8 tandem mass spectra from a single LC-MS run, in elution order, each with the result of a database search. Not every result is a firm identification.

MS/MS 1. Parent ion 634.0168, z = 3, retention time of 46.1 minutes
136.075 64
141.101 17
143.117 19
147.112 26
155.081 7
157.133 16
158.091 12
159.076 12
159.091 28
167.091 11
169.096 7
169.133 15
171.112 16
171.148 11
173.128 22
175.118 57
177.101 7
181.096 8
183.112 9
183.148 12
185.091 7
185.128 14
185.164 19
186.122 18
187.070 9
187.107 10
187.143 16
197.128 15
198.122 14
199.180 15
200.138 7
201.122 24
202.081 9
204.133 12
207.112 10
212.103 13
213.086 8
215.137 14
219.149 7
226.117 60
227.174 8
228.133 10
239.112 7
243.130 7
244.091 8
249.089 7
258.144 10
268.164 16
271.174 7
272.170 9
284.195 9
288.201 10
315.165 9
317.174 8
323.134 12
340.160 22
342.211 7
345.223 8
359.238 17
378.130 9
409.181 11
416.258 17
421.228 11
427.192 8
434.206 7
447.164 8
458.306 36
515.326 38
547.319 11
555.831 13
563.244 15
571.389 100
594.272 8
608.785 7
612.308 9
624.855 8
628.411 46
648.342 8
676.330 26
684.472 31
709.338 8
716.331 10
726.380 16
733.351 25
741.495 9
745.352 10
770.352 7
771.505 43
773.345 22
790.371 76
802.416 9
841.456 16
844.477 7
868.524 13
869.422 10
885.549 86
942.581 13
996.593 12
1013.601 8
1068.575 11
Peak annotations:
y1-NH3: 158.091
y1: 175.118
b1: 186.122
y2-NH3: 271.174
internal IVA: 284.195
y2: 288.201
internal NSI: 315.165
internal NPQ: 340.160
y3-NH3: 342.211
y3: 359.238
internal TM[Oxidation]E: 378.130
internal PQNS: 427.192
b3: 434.206
y4: 458.306
y10-NH3 2+: 547.319
y10 2+: 555.831
b4: 563.244
y5: 571.389
b10 2+: 608.785
b5: 676.330
y6: 684.472
y7: 771.505
b6-NH3: 773.345
b6: 790.371
y8-NH3: 868.524
y8: 885.549
y9: 1013.601
Proposed peptides:
  [Carbamidomethyl]-KTM[Oxidation]EINPQNSIIVALR | 85%

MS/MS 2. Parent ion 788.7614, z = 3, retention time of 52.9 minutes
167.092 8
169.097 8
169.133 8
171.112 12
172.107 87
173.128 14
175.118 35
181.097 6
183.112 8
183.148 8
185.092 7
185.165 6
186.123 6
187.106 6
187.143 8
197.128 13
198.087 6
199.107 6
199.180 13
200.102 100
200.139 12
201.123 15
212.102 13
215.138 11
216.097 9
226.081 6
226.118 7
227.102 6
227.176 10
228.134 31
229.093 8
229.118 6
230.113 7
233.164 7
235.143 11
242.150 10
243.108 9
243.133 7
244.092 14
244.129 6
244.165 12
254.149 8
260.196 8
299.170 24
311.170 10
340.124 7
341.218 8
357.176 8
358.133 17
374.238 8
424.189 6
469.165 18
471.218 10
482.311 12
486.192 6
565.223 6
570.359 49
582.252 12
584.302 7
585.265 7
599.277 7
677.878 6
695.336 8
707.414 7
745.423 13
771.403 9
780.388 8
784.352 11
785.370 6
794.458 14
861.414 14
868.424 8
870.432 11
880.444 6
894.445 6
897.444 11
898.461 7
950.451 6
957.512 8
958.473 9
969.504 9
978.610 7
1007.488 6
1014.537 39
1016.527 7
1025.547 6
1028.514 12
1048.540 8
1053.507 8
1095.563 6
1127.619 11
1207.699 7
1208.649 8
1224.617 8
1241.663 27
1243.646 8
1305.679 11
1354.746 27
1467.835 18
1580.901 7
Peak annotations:
a2: 172.107
b2: 200.102
y2: 260.196
b3: 299.170
internal PVN: 311.170
internal NNE-H2O: 340.124
internal ILN: 341.218
internal NEI: 357.176
internal NNE: 358.133
y3: 374.238
internal NNEI: 471.218
internal QNNE: 486.192
y5: 570.359
y12 2+: 677.878
y6: 707.414
b7: 784.352
y7: 794.458
b8: 897.444
y8: 957.512
y9: 1014.537
y10: 1127.619
y11-NH3: 1224.617
y11: 1241.663
y12: 1354.746
y13: 1467.835
y14: 1580.901
Proposed peptides:
  [Carbamidomethyl]-AAVQNNEIILNLGYSHPVNIK | 75%

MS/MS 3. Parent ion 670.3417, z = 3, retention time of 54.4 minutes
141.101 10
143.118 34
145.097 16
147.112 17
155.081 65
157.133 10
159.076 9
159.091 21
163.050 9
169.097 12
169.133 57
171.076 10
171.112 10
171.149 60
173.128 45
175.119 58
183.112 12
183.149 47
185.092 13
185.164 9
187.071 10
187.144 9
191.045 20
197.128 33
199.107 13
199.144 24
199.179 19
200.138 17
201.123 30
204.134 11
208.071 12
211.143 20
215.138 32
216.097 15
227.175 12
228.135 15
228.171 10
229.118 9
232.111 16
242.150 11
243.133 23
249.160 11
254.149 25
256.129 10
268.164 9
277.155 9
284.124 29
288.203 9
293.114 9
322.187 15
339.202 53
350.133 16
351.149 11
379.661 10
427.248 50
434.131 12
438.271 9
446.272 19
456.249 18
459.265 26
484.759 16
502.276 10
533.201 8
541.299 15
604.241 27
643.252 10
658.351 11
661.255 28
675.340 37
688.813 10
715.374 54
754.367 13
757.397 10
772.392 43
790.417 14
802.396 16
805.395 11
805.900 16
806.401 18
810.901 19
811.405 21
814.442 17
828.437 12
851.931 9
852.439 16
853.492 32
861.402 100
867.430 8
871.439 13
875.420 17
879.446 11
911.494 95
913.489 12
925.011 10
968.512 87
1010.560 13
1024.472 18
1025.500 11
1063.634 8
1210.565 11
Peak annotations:
y1: 175.119
y4: 446.272
y9 2+: 456.249
b4: 533.201
b6-H2O: 643.252
y6: 658.351
b6: 661.255
y7: 715.374
y8: 814.442
y9: 911.494
y10: 1010.560
Proposed peptides:
  [Carbamidomethyl]-C[Carbamidomethyl]VDTGAPIQVPVGPDTLGR | 40%
  C[Carbamidomethyl]VD[Carbamidomethyl]TGAPIQVPVGPDTLGR | 30%
Positional isomers that this scan does not fully resolve.

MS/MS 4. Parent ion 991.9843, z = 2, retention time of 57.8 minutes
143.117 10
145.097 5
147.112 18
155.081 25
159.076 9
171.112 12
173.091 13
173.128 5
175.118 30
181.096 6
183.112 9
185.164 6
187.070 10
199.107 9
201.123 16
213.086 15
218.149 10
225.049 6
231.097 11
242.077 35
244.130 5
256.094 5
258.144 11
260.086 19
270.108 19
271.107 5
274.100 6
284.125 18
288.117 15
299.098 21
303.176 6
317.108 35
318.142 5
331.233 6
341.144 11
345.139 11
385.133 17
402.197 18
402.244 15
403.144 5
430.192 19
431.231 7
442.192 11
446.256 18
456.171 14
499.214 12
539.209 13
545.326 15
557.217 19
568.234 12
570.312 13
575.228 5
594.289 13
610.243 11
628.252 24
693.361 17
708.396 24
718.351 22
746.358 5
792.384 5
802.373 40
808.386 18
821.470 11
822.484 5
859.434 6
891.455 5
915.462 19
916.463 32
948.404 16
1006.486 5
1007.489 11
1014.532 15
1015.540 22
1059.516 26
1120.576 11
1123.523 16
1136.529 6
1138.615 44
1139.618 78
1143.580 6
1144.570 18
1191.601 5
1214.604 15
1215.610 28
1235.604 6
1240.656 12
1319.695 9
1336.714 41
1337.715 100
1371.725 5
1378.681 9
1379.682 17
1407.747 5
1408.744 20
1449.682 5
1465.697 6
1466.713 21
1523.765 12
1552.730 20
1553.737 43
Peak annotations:
a2: 145.097
y1: 147.112
b2-H2O: 155.081
b2: 173.091
y2-NH3: 201.123
y2: 218.149
internal GTD-H2O: 256.094
internal TEG-H2O: 270.108
internal GTD: 274.100
b3-H2O: 284.125
internal TEG: 288.117
internal PGY: 318.142
y3: 331.233
b4-H2O: 341.144
internal GTDA: 345.139
internal EGTD: 403.144
internal PGYL: 431.231
b5-H2O: 442.192
y4: 446.256
y5: 545.326
b6-H2O: 557.217
b6: 575.228
internal PGYLY: 594.289
b7-H2O: 628.252
internal PGYLYV: 693.361
y6: 708.396
y7: 821.470
y10: 1138.615
y10 isotope: 1139.618
y12-NH3: 1319.695
y12: 1336.714
y12 isotope: 1337.715
y13: 1407.747
y13 isotope: 1408.744
Proposed peptides:
  ATEGTDAPTPGYLYVDLAK as its M+1 isotope | 90%

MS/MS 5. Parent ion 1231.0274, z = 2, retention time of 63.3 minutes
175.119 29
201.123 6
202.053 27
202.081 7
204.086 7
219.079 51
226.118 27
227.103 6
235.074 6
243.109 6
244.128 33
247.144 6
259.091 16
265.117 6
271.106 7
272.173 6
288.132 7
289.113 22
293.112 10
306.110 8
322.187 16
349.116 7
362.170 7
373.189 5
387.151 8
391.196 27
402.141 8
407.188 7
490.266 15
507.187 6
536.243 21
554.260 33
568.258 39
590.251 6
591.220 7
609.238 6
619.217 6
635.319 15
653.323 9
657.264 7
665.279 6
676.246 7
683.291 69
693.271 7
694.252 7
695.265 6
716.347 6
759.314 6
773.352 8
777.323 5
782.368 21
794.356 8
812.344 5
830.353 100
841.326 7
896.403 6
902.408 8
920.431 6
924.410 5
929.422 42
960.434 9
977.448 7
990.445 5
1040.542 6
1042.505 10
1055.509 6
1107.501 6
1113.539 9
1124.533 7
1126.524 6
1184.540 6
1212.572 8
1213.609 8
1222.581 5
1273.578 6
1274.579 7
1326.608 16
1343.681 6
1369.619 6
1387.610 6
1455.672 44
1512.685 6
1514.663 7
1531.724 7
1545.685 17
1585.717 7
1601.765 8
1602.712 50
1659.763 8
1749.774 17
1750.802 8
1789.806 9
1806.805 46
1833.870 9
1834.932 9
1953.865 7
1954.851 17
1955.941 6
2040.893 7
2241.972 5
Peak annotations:
internal SN: 202.081
b2: 219.079
internal M[Oxidation]S: 235.074
internal DK: 244.128
internal VF: 247.144
y2-H2O: 259.091
internal YE-CO: 265.117
internal SNS: 289.113
internal YE: 293.112
b3: 306.110
internal M[Oxidation]SN: 349.116
internal VFD: 362.170
internal FDK: 391.196
b4-H2O: 402.141
internal VFDK: 490.266
b5: 507.187
internal FDKY: 554.260
y4: 568.258
b6-CH4SO: 590.251
y5-H2O: 665.279
y5: 683.291
b7-H2O: 693.271
b7-NH3: 694.252
y13 2+: 773.352
y6-H2O: 812.344
y6: 830.353
b8-NH3: 841.326
y7: 929.422
y17 2+: 977.448
y8: 1042.505
y9: 1113.539
y10: 1273.578
y10 isotope: 1274.579
y11-H2O: 1369.619
y11: 1387.610
y13: 1545.685
y14: 1602.712
y15: 1749.774
y16: 1806.805
y17: 1953.865
y18: 2040.893
y20: 2241.972
Proposed peptides:
  AM[Oxidation]SNSFGFGGTNC[Carbamidomethyl]ALVFDKYEE as its M+1 isotope | 99%

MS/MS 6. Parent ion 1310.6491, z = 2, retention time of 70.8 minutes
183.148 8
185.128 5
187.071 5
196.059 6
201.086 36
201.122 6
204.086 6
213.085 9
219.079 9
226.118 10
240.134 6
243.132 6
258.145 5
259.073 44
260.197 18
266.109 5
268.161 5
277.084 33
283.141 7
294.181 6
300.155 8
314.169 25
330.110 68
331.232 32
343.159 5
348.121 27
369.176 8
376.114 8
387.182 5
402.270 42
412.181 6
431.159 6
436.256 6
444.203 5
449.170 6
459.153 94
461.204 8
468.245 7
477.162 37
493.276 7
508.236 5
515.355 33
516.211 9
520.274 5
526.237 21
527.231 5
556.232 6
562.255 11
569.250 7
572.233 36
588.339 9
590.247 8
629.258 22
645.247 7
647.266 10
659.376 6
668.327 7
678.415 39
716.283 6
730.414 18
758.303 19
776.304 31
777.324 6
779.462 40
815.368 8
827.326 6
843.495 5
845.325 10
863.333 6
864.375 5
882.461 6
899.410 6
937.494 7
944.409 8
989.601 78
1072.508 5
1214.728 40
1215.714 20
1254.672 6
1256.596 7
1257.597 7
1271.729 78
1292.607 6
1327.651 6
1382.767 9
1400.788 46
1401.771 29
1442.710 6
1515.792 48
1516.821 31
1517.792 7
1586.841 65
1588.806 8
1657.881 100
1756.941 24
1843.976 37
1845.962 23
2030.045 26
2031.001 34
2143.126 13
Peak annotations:
internal LA: 185.128
internal GE: 187.071
internal AE: 201.086
b2-CH4SO: 213.085
internal M[Oxidation]A: 219.079
internal PQ: 226.118
internal SVA-H2O: 240.134
internal EL: 243.132
internal SVA: 258.145
b2-H2O: 259.073
y2: 260.197
b2: 277.084
internal GPQ: 283.141
internal ELG: 300.155
internal AEL: 314.169
b3-H2O: 330.110
y3: 331.232
b3: 348.121
y4: 402.270
internal EGPQ: 412.181
internal PQPI: 436.256
a4: 449.170
b4-H2O: 459.153
internal M[Oxidation]AEL: 461.204
b4: 477.162
y5: 515.355
a5: 562.255
b5-H2O: 572.233
internal PITYL: 588.339
b5: 590.247
b6-H2O: 629.258
b6: 647.266
internal PITYLA: 659.376
y6: 678.415
b7-H2O: 758.303
b7: 776.304
y7: 779.462
b8-H2O: 845.325
b8: 863.333
b9-H2O: 944.409
y9: 989.601
y11: 1214.728
y12: 1271.729
y13-H2O: 1382.767
y13: 1400.788
y14: 1515.792
y15: 1586.841
y16: 1657.881
y17: 1756.941
y18: 1843.976
y20: 2030.045
y21: 2143.126
Proposed peptides:
  EM[Oxidation]AELGESVAADEGPQPITYLAALK as its M+1 isotope | 99%

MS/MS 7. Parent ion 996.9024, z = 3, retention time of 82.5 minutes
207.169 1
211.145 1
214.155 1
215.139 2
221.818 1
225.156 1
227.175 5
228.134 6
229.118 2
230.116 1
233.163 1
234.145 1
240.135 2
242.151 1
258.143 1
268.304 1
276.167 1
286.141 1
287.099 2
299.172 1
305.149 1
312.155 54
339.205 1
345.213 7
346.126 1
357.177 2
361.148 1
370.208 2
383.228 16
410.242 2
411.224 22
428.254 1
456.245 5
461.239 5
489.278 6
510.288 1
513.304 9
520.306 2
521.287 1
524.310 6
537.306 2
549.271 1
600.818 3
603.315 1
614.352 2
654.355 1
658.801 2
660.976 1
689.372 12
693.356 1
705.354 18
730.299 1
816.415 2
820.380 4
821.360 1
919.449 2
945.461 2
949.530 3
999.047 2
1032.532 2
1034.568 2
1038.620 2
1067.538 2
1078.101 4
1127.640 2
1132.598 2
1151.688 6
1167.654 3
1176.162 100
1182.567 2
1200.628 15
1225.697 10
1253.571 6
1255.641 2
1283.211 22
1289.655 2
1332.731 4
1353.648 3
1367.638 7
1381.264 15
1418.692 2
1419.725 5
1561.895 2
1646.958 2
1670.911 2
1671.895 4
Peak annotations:
internal LP: 211.145
b2: 227.175
internal QV: 228.134
internal VSA-H2O: 240.135
internal AVA: 242.151
internal VSA: 258.143
internal PVD: 312.155
internal VPVS: 383.228
internal PVDV: 411.224
y4: 489.278
b5-H2O: 520.306
y11 2+: 600.818
y6: 705.354
y7: 820.380
y8: 919.449
y17 2+: 949.530
y18 2+: 999.047
y9: 1032.532
y19 2+: 1034.568
y20 2+: 1078.101
y21 2+: 1127.640
y22-NH3 2+: 1167.654
y22 2+: 1176.162
y11: 1200.628
y23 2+: 1225.697
y24 2+: 1283.211
y25 2+: 1332.731
y26 2+: 1381.264
b15: 1561.895
y15: 1670.911
Proposed peptides:
  LLPVDVPVSAVARPFLIPALVDSESQVR as its M+1 isotope | 99%

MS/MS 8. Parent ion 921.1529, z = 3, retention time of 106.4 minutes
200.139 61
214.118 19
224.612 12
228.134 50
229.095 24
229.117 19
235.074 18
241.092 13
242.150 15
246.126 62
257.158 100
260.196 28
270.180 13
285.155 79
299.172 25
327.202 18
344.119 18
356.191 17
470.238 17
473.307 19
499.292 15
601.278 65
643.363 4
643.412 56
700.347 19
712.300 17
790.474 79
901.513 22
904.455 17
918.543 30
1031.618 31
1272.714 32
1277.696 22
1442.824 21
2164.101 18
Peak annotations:
internal IN-CO: 200.139
internal VN: 214.118
internal IN: 228.134
internal NN: 229.095
internal DL: 229.117
internal M[Oxidation]S: 235.074
internal IQ: 242.150
a2: 257.158
y2: 260.196
b2: 285.155
internal IAN: 299.172
internal INV: 327.202
internal NND: 344.119
b3: 356.191
b4: 470.238
y4: 473.307
b5: 601.278
y6: 643.412
b6: 700.347
y7: 790.474
y8-NH3: 901.513
y8: 918.543
y9: 1031.618
y14-CH4SO: 1442.824
Proposed peptides:
  [Carbamidomethyl]-NIANMVVNNDLAVM[Oxidation]SAIQFGINVLK | 40%

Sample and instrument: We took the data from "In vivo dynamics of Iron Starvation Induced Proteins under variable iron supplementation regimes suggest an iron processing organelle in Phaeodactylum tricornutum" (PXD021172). The biological material was derived from Phaeodactylum tricornutum. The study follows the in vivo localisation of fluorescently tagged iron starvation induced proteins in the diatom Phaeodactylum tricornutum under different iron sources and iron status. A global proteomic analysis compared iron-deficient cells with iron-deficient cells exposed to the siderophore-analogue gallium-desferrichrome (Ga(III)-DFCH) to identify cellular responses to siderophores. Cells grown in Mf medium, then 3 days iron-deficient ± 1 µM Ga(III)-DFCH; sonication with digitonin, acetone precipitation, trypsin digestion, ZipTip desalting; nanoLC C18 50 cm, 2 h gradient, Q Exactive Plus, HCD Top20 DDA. The sample: material: cells. Proteolytic enzyme: trypsin. Instrument used: Q Exactive Plus.